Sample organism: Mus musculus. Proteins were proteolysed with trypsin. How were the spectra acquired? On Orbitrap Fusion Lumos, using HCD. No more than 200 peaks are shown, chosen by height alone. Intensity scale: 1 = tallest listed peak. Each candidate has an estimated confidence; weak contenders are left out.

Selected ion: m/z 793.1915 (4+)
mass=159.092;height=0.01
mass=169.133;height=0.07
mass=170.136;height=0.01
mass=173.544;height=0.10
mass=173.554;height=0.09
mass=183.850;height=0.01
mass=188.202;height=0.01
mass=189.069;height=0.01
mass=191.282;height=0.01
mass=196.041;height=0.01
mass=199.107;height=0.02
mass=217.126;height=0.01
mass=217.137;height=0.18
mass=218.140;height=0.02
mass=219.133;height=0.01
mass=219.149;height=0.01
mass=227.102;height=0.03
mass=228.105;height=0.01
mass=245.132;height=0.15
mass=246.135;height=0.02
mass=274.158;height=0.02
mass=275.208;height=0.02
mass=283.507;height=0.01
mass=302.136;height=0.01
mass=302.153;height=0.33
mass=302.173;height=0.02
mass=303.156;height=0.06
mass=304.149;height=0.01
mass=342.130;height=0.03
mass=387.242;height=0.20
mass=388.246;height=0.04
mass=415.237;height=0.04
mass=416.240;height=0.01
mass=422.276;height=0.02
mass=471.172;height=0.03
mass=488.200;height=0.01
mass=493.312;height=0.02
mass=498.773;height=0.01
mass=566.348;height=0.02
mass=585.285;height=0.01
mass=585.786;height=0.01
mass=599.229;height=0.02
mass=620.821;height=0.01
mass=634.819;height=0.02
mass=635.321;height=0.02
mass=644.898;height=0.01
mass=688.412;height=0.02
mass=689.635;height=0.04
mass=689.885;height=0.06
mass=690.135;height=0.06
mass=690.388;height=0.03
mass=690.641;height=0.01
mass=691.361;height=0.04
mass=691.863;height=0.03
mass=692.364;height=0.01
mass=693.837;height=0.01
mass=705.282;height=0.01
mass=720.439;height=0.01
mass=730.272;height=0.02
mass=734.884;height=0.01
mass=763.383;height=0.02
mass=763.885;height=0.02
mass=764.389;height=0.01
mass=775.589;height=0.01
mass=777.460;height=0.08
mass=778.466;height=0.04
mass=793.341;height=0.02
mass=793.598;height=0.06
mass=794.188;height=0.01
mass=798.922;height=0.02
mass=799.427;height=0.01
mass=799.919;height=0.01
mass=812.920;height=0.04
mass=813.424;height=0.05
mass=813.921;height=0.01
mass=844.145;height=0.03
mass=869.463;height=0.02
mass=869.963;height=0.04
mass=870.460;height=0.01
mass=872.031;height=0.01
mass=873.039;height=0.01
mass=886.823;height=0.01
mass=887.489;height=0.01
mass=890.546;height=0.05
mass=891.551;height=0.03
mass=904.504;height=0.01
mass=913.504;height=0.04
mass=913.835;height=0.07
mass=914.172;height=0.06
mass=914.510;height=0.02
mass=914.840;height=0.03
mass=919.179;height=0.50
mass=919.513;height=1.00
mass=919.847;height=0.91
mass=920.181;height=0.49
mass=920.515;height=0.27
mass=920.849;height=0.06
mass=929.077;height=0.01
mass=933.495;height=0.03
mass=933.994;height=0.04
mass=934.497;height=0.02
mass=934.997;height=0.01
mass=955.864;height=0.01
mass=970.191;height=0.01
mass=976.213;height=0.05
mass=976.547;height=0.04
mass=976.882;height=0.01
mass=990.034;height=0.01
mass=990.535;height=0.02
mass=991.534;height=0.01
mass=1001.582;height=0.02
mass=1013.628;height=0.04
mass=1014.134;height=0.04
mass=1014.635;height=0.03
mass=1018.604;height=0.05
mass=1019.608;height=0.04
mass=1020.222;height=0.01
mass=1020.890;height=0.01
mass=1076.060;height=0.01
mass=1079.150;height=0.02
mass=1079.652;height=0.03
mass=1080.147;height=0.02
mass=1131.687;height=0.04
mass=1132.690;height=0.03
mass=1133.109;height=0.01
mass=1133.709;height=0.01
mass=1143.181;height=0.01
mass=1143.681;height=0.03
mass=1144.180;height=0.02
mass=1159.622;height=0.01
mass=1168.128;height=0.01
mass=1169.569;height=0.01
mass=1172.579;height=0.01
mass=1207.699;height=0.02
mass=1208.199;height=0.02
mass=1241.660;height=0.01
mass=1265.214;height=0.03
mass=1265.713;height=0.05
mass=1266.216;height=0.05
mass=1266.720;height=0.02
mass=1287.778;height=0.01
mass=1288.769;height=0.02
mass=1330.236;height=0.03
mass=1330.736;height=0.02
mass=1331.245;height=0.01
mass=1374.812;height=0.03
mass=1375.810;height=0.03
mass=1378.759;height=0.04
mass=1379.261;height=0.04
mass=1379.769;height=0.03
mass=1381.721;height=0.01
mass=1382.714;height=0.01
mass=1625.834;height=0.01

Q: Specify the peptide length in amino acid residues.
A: Number of residues: 29.

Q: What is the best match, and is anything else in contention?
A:
1. IMGIPEDEQMGLLRVISGVLQLGNIAFKK [0.99]

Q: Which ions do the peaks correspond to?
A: internal MG = 189.069; internal PE-CO = 199.107; a2 = 217.137; a2+i = 218.140; internal PE = 227.102; b2 = 245.132; b2+i = 246.135; a3 = 274.158; y2 = 275.208; b3 = 302.153; b3+i = 303.156; internal PED = 342.130; a4 = 387.242; a4+i = 388.246; b4 = 415.237; b4+i = 416.240; y3 = 422.276; internal PEDE = 471.172; y4 = 493.312; y10²⁺ = 566.348; internal PEDEQ = 599.229; y6 = 720.439; internal PEDEQM = 730.272; y7 = 777.460; y7+i = 778.466; y16²⁺ = 872.031; y24³⁺ = 886.823; y8 = 890.546; y8+i = 891.551; y25³⁺ = 919.179; y25³⁺+i = 919.513; y25³⁺+2i = 919.847; y25³⁺+3i = 920.181; y9-NH3 = 1001.582; y19²⁺ = 1013.628; y19²⁺+i = 1014.134; y19²⁺+2i = 1014.635; y9 = 1018.604; y9+i = 1019.608; y20²⁺ = 1079.150; y20²⁺+i = 1079.652; y20²⁺+2i = 1080.147; y10 = 1131.687; y10+i = 1132.690; y21²⁺ = 1143.181; y21²⁺+i = 1143.681; y21²⁺+2i = 1144.180; y22²⁺ = 1207.699; y22²⁺+i = 1208.199; y23²⁺ = 1265.214; y23²⁺+i = 1265.713; y23²⁺+2i = 1266.216; y23²⁺+3i = 1266.720; y12 = 1287.778; y13 = 1374.812; y13+i = 1375.810

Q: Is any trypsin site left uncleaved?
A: The missed-cleavage count is 2, with no cut after R14 and K28.